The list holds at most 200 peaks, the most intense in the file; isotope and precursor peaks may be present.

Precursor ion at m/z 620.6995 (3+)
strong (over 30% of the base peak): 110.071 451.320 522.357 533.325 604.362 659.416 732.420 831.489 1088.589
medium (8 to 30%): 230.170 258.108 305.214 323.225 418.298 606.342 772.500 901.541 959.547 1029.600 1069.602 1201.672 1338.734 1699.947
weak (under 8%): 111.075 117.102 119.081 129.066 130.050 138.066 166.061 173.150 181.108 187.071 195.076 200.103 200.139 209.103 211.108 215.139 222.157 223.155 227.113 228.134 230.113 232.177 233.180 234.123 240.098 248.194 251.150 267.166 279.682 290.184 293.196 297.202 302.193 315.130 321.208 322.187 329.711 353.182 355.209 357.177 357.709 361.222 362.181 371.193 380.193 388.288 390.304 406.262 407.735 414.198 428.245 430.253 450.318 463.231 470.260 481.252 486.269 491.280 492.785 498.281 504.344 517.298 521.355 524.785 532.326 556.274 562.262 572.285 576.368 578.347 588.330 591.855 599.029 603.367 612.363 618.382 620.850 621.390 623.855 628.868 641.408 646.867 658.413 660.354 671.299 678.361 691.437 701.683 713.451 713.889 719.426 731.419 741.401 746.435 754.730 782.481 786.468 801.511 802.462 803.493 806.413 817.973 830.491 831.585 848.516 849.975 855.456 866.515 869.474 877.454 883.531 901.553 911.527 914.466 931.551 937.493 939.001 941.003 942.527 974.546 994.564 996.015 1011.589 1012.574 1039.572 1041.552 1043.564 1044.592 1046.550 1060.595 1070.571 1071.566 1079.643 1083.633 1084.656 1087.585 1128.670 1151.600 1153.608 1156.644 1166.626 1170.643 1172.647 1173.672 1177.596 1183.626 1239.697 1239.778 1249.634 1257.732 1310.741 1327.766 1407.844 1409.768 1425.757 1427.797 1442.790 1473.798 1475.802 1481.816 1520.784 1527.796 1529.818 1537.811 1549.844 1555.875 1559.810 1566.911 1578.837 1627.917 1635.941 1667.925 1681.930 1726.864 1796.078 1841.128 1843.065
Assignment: (+304.21)-LDAQVQELHAK(+304.21), 99%
Mods: a TMTpro tag on the N-terminus and a TMTpro tag on K11
Calculated mass: 1859.0762 Da
Mass error: +0.3 ppm
Intensity explained: 75%
Backbone bonds with an ion: 10 of 10
Protein: Myosin-10 (Myh10, Q61879)
Location: 1257-1267
Neutral mass: 1859.077 Da
Order taken from the database: none
Assigned peaks: 451.320 (y(1)), 522.357 (y(2)), 659.416 (y(3)), 772.500 (y(4)), 901.541 (y(5)), 1029.600 (y(6)), 1128.670 (y(7)), 628.868 (y(8)++), 1327.766 (y(9)), 1442.790 (y(10)), 418.298 (b(1)), 533.325 (b(2)), 604.362 (b(3)), 732.420 (b(4)), 831.489 (b(5)), 959.547 (b(6)), 1088.589 (b(7)), 1201.672 (b(8)), 1338.734 (b(9)), 1409.768 (b(10)), 504.344 (y(2)-H2O), 641.408 (y(3)-H2O), 883.531 (y(5)-H2O), 1011.589 (y(6)-H2O), 1012.574 (y(6)-NH3), 1239.697 (y(8)-NH3), 1310.741 (y(9)-NH3), 1425.757 (y(10)-NH3), 942.527 (b(6)-NH3), 1070.571 (b(7)-H2O), 1071.566 (b(7)-NH3), 390.304 (a(1)), 576.368 (a(3)), 803.493 (a(5)), 931.551 (a(6)), 1060.595 (a(7)), 1173.672 (a(8)), 181.108 (internal HA-CO), 187.071 (internal DA), 200.103 (internal AQ), 200.139 (internal QV-CO), 209.103 (internal HA), 223.155 (internal LH-CO), 228.134 (internal QV), 230.113 (internal QE-CO), 240.098 (internal QE-H2O), 251.150 (internal LH), 258.108 (internal QE), 315.130 (internal DAQ), 322.187 (internal LHA), 353.182 (internal QEL-H2O), 357.177 (internal VQE), 362.181 (internal ELH-H2O), 371.193 (internal QEL), 380.193 (internal ELH), 414.198 (internal DAQV), 470.260 (internal VQEL), 110.071 (H immonium), 305.214 (cleaved tag), 111.075 (H immonium 13C)

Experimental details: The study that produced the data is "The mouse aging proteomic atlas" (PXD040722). Source organism: Mus musculus. Sample conditions: strain: C57BL/6J; genotype: wild type; mixed in run: ages 6, 15, 24 and 30 months. Peptides were produced with trypsin as the protease. Mass spectrometer used: Orbitrap Fusion Lumos.